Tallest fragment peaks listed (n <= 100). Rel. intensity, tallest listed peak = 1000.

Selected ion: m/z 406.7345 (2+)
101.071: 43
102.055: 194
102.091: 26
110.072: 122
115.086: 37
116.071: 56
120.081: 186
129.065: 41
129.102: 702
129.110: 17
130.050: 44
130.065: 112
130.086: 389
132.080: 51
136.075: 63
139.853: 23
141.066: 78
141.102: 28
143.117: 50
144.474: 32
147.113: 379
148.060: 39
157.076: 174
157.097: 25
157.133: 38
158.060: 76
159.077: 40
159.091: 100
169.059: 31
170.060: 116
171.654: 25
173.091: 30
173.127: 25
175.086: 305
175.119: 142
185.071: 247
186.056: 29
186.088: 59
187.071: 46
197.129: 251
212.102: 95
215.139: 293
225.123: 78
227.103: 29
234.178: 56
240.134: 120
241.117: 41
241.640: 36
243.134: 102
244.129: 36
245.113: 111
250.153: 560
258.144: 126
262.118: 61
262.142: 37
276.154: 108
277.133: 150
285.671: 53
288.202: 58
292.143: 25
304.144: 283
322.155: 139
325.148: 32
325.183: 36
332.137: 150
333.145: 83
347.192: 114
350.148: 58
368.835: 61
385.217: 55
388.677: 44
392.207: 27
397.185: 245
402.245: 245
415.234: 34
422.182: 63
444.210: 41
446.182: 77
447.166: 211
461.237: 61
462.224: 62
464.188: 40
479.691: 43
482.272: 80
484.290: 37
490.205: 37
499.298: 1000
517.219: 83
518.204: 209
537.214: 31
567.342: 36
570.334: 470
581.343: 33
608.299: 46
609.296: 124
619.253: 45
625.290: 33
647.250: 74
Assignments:
499.298	y4
250.153	y4^2
570.334	y5
215.139	a2
402.245	y3
102.055	a1
175.119	y1
243.134	b2
482.272	y4-NH3
225.123	b2-H2O
288.202	y2
385.217	y3-NH3
285.671	y5^2
241.640	y4-NH3^2
Possible identities:
1) ELAPNIR, probability 0.98
Chemical formula: C35H61N11O11
Calculated mass: 811.4552 Da
Error: -0.9 ppm
Intensity explained: 30%
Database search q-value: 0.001
Residues whose order the peaks leave open: E1-L2

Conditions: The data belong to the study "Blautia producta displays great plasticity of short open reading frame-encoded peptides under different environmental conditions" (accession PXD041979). Taxon: Blautia producta ATCC 27340 = DSM 2950. Conditions of this sample: strain: DSM 2950; genome: CP039126; material: cells; time: exponential phase; medium: YCFA; extract: low-molecular-weight fraction, basic depletion (ACN/TEAB). Cleaved with trypsin. How were the ions fragmented? By HCD.